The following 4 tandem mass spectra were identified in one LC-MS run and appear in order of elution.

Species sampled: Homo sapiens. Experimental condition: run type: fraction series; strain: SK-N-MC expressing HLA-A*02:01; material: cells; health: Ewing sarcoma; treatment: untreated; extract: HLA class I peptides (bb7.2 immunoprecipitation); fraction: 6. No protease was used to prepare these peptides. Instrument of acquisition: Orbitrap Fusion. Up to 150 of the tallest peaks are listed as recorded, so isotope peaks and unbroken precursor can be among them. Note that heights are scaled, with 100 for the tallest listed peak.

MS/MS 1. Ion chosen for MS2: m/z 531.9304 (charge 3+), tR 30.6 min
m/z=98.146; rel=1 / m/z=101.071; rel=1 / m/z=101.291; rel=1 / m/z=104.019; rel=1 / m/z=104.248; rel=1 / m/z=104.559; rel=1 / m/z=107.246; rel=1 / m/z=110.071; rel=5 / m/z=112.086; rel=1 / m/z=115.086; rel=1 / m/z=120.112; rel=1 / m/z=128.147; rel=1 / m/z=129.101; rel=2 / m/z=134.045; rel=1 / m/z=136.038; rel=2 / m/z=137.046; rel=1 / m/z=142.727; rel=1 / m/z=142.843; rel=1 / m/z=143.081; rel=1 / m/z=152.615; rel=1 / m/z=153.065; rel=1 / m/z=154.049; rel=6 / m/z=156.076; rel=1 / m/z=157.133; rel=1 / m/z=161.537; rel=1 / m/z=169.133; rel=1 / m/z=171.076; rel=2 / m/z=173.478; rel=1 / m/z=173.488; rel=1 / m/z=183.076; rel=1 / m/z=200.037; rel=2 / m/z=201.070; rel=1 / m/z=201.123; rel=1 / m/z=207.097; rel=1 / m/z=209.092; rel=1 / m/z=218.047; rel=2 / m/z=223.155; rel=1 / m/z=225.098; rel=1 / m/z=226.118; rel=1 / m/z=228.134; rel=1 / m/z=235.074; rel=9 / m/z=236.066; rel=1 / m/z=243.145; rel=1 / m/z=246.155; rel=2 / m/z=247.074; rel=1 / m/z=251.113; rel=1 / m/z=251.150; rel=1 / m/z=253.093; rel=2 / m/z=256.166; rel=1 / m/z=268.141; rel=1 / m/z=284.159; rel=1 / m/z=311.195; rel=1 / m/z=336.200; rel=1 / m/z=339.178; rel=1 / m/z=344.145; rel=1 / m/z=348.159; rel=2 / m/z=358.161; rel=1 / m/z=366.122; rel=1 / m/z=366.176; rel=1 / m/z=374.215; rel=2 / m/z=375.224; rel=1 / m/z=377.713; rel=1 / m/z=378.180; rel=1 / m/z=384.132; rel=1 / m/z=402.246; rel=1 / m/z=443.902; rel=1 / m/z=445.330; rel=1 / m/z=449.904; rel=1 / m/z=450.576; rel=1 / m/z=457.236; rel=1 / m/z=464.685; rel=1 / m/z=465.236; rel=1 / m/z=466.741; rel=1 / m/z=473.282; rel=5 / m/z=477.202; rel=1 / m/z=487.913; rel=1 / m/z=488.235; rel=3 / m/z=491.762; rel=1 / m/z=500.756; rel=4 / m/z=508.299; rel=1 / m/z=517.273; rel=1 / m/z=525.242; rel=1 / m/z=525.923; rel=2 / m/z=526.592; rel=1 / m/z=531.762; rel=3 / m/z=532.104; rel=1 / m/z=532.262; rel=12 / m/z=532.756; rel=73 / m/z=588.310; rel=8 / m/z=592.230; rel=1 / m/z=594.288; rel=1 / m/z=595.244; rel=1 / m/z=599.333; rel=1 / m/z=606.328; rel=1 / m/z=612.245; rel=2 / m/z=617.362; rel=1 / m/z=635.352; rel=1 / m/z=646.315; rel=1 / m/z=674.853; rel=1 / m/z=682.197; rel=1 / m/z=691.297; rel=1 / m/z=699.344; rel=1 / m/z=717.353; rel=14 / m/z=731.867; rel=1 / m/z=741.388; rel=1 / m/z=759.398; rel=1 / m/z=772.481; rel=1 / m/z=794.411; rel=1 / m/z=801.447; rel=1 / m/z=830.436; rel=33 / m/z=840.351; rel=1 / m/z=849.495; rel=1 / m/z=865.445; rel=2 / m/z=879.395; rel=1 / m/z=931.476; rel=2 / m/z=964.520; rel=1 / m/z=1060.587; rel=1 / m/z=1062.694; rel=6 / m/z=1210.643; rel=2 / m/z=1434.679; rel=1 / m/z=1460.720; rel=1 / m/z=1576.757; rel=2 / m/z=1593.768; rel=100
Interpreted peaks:
| m/z | ion |
|---|---|
| 110.071 | immonium H |
| 134.045 | y1 |
| 247.074 | b2 |
| 366.122 | b3-H2O |
| 375.224 | y3 |
| 377.713 | y6++ |
| 384.132 | b3 |
| 449.904 | y11+++ |
| 525.923 | precursor-H2O+++ |
| 612.245 | b5 |
| 617.362 | y5 |
| 731.867 | y12++ |
| 840.351 | b7 |
| 964.520 | y8-H2O |
| 1210.643 | y10 |
| 1460.720 | b12 |
| 1593.768 | precursor |
Possible peptides:
#1 MDHLDIDHNKKID, probability 0.90
PTMs: none | Calculated monoisotopic mass: 1592.7617 Da | Share of listed intensity explained: 33% | Source protein: Filaggrin (FLG, P20930)
Probably co-isolated: SM(+15.99)LEDVQRA (2+), giving b2 235.074, y2 246.155, b3 348.159, y3 374.215, y4 473.282, b4 477.202, y5 588.310, b5 592.230, b6 691.297, y6 717.353, y7 830.436

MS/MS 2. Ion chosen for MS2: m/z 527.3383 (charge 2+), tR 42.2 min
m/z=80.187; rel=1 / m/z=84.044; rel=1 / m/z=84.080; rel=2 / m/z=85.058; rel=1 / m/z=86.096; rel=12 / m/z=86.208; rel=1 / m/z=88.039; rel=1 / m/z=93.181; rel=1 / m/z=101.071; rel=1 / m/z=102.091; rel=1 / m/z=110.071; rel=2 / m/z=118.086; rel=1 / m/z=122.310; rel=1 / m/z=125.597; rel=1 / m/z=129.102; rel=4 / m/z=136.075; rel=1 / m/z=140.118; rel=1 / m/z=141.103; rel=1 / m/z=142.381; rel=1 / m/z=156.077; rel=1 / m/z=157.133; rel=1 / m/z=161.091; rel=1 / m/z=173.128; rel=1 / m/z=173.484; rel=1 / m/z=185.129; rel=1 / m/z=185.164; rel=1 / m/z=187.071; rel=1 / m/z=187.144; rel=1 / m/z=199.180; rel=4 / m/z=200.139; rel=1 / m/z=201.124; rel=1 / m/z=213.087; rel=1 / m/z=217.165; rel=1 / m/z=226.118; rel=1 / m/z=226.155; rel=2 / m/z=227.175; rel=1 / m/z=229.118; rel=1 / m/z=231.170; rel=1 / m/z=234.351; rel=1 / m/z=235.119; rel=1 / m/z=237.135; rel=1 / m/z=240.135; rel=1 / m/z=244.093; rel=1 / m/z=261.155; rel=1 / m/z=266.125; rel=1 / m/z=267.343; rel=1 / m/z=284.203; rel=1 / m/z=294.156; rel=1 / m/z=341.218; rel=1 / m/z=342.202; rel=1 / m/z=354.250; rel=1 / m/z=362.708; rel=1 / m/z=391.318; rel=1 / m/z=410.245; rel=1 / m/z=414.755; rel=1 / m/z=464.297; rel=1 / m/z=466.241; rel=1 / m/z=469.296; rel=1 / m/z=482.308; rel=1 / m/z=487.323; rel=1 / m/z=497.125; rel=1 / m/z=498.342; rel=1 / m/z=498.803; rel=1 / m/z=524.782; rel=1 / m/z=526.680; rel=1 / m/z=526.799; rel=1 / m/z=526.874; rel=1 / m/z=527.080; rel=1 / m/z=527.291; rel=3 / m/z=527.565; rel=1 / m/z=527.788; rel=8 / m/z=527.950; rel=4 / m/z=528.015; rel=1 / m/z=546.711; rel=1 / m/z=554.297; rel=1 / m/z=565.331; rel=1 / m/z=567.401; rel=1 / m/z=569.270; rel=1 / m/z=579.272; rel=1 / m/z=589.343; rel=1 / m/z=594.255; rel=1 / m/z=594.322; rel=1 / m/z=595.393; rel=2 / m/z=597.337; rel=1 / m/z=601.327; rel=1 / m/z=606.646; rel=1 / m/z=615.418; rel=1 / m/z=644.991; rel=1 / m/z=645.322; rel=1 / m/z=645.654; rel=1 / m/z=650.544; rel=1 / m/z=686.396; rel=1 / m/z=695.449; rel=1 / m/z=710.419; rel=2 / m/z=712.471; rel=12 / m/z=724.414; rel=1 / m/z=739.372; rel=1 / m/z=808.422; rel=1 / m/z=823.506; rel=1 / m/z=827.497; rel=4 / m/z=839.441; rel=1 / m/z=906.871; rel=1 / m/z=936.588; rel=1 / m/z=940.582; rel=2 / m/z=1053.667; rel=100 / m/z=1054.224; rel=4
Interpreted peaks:
| m/z | ion |
|---|---|
| 84.044 | immonium Q-NH3 |
| 84.080 | immonium K-NH3 |
| 86.096 | immonium L/I |
| 88.039 | immonium D |
| 101.071 | immonium Q |
| 118.086 | y1 |
| 199.180 | a2 |
| 227.175 | b2 |
| 231.170 | y2 |
| 341.218 | y3-H2O |
| 342.202 | b3 |
| 354.250 | int PKK |
| 482.308 | int PKKQ |
| 487.323 | y4 |
| 498.342 | int KKQL |
| 595.393 | int PKKQL |
| 615.418 | y5 |
| 695.449 | b6 |
| 712.471 | y6 |
| 823.506 | b7 |
| 827.497 | y7 |
| 936.588 | b8 |
| 940.582 | y8 |
| 1053.667 | precursor |
Possible peptides:
#1 ILDPKKQLV, probability 0.90
PTMs: none | Calculated monoisotopic mass: 1052.6594 Da | Share of listed intensity explained: 71% | Source protein: CTD small phosphatase-like protein 2 (CTDSPL2, Q05D32)

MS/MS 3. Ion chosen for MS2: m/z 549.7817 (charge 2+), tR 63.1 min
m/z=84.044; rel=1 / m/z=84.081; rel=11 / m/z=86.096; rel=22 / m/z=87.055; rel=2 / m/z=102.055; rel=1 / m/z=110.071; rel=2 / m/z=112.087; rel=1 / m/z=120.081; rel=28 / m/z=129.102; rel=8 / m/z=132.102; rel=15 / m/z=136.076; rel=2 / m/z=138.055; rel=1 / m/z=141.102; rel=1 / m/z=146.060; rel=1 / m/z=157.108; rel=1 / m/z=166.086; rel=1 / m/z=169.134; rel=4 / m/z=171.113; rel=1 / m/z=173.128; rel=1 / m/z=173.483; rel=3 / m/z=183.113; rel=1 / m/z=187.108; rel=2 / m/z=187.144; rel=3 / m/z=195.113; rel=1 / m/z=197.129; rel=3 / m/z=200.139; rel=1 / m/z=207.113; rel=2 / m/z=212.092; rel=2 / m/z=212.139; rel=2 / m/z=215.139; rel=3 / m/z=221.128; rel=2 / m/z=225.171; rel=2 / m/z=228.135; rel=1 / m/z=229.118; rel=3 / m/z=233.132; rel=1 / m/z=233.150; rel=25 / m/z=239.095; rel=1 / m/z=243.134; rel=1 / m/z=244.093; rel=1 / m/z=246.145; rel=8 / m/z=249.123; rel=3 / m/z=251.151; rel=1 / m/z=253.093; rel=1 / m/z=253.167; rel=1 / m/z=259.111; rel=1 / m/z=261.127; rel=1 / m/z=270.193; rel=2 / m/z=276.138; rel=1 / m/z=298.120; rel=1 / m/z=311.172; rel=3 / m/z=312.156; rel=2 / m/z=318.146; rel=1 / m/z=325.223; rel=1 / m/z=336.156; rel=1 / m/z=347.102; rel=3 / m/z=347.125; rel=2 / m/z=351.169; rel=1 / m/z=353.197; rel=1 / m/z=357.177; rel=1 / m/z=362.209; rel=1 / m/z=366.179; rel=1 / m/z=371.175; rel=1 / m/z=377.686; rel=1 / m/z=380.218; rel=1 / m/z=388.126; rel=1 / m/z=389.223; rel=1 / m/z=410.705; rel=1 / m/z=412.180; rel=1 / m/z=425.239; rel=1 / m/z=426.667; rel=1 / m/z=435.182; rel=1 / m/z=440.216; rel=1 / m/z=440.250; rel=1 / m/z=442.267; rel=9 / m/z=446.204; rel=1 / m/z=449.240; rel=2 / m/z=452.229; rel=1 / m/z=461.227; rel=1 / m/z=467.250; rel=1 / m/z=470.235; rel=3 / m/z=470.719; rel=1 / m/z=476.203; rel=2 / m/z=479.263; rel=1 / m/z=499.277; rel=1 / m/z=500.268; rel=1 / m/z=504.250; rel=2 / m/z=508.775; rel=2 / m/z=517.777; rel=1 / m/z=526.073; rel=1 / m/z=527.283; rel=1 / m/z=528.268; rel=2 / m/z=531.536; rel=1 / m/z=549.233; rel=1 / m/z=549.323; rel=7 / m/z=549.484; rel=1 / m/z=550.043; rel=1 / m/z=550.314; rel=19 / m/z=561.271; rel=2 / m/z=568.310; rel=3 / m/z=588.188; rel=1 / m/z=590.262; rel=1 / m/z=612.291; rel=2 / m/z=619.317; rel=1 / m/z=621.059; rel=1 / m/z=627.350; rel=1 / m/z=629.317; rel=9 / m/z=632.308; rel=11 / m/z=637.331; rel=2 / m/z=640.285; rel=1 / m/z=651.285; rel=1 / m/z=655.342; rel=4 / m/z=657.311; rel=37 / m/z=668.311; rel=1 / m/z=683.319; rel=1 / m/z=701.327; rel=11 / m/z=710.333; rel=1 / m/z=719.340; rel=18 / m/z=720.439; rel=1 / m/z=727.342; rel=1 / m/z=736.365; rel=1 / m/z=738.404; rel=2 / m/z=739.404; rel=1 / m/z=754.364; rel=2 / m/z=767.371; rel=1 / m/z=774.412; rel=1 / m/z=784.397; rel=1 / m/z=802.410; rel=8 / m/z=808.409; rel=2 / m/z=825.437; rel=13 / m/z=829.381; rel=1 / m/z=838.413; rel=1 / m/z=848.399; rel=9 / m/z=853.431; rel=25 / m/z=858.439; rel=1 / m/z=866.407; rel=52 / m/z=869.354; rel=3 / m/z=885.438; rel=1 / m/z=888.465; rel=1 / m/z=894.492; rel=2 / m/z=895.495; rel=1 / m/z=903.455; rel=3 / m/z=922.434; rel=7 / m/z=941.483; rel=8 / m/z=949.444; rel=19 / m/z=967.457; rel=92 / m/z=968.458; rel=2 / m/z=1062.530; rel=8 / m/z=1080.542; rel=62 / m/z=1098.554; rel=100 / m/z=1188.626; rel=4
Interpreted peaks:
| m/z | ion |
|---|---|
| 84.081 | immonium K-NH3 |
| 86.096 | immonium L/I |
| 120.081 | immonium F |
| 132.102 | y1 |
| 212.139 | b2-CH4SO |
| 215.139 | y2-H2O |
| 221.128 | int FT-CO |
| 229.118 | int LD |
| 233.132 | int M(+15.99)L-CO |
| 233.150 | y2 |
| 244.093 | int DGA |
| 249.123 | int FT |
| 259.111 | b2-NH3 |
| 261.127 | int M(+15.99)L |
| 276.138 | b2 |
| 318.146 | int SFT-H2O |
| 325.223 | b3-CH4SO |
| 336.156 | int SFT |
| 351.169 | b7-H2O++ |
| 357.177 | int LDGA |
| 362.209 | y3-H2O |
| 380.218 | y3 |
| 389.223 | b3 |
| 440.250 | b4-CH4SO |
| 449.240 | y4-H2O |
| 467.250 | y4 |
| 504.250 | b4 |
| 517.777 | precursor-CH4SO++ |
| 561.271 | b5 |
| 568.310 | b6-CH4SO |
| 632.308 | b6 |
| 655.342 | b7-CH4SO |
| 701.327 | b7-H2O |
| 710.333 | y7 |
| 719.340 | b7 |
| 802.410 | b8-CH4SO |
| 838.413 | a8 |
| 848.399 | b8-H2O |
| 866.407 | b8 |
| 903.455 | b9-CH4SO |
| 949.444 | b9-H2O |
| 967.457 | b9 |
| 968.458 | b9 13C |
| 1098.554 | precursor |
Possible peptides:
#1 KM(+15.99)LDGASFTL, probability 0.99
PTMs: oxidation on M2 | Calculated monoisotopic mass: 1097.5427 Da | Share of listed intensity explained: 57% | Source protein: N-terminal EF-hand calcium-binding protein 3 (NECAB3, Q96P71)

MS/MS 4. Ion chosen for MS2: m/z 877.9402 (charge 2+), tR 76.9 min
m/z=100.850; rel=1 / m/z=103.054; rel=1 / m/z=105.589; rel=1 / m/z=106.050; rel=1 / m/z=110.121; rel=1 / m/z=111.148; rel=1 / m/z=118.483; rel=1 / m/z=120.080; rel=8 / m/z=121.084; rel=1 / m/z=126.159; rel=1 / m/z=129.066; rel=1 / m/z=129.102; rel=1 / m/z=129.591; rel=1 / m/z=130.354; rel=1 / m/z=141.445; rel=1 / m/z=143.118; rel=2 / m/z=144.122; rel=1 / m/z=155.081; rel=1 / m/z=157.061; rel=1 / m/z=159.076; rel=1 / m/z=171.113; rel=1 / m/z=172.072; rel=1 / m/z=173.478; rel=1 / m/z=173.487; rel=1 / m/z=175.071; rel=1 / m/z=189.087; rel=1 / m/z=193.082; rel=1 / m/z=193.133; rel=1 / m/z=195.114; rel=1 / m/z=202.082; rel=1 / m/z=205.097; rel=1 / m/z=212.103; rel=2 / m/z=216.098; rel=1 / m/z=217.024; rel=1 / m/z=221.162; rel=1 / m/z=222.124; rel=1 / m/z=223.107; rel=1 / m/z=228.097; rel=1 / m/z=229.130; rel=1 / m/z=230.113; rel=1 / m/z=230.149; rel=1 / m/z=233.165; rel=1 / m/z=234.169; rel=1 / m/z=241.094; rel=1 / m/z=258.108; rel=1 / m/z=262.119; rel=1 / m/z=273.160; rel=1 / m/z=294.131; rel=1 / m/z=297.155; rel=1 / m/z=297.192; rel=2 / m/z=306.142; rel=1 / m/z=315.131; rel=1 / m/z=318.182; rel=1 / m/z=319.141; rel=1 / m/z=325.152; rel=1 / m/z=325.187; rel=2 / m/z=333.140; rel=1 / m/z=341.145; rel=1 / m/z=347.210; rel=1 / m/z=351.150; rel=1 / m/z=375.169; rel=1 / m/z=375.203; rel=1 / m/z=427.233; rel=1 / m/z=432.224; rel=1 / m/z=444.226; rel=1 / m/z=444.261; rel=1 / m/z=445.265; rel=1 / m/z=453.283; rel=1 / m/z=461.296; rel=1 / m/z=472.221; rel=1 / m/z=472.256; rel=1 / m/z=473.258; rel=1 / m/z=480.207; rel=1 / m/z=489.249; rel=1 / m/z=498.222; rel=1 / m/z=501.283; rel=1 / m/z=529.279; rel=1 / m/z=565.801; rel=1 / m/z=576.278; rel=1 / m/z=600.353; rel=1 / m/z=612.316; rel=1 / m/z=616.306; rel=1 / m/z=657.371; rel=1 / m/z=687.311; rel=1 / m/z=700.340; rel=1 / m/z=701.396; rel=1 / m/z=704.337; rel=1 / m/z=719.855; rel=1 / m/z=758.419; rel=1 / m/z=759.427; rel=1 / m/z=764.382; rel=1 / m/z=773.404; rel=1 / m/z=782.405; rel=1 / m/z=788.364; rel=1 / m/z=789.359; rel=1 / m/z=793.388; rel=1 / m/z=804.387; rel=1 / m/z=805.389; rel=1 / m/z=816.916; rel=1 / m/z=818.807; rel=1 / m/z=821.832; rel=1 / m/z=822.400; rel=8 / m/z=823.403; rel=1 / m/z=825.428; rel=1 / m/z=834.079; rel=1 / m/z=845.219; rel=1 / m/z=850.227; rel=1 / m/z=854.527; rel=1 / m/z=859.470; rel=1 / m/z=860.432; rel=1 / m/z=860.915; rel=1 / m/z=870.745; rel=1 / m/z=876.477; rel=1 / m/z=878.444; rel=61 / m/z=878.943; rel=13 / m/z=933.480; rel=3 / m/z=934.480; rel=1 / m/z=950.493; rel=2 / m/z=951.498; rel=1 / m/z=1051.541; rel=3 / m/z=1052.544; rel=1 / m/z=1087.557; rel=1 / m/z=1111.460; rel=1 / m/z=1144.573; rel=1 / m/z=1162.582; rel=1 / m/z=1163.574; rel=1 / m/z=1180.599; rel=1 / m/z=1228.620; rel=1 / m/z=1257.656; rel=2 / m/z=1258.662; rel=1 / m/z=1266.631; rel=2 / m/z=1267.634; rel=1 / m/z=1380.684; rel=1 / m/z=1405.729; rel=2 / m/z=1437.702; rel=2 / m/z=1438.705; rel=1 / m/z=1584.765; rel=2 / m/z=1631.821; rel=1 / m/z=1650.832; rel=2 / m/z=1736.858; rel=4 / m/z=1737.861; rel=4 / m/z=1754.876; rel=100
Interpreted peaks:
| m/z | ion |
|---|---|
| 106.050 | y1 |
| 120.080 | immonium F |
| 121.084 | immonium F 13C |
| 143.118 | a2 |
| 144.122 | a2 13C |
| 171.113 | b2 |
| 175.071 | y2-H2O |
| 193.082 | y2 |
| 212.103 | int PGG |
| 294.131 | y3 |
| 306.142 | int FGT |
| 318.182 | b3 |
| 319.141 | int FGN |
| 325.187 | int PGGL |
| 333.140 | y4-H2O |
| 347.210 | a4 |
| 351.150 | y4 |
| 375.203 | b4 |
| 432.224 | int LFGN |
| 472.221 | b5-NH3 |
| 472.256 | int PGGLF |
| 473.258 | int PGGLF 13C |
| 480.207 | y5-H2O |
| 489.249 | b5 |
| 498.222 | y5 |
| 529.279 | int PGGLFG |
| 576.278 | b6 |
| 687.311 | b7-NH3 |
| 704.337 | b7 |
| 788.364 | b8-NH3 |
| 804.387 | y9-H2O |
| 805.389 | b8 |
| 822.400 | y9 |
| 823.403 | y9 13C |
| 933.480 | b9 |
| 934.480 | b9 13C |
| 950.493 | y10 |
| 951.498 | y10 13C |
| 1051.541 | y11 |
| 1052.544 | y11 13C |
| 1087.557 | b11 |
| 1144.573 | b12 |
| 1162.582 | y12-NH3 |
| 1257.656 | b13 |
| 1258.662 | b13 13C |
| 1266.631 | y13 |
| 1267.634 | y13 13C |
| 1380.684 | y14 |
| 1437.702 | y15 |
| 1438.705 | y15 13C |
| 1584.765 | y16 |
| 1631.821 | b17-H2O |
| 1754.876 | precursor |
Possible peptides:
#1 GLFGNSQTKPGGLFGTSS, probability 0.90
PTMs: none | Calculated monoisotopic mass: 1753.8635 Da | Share of listed intensity explained: 57% | Source protein: Nuclear pore complex protein Nup98-Nup96 (NUP98, P52948)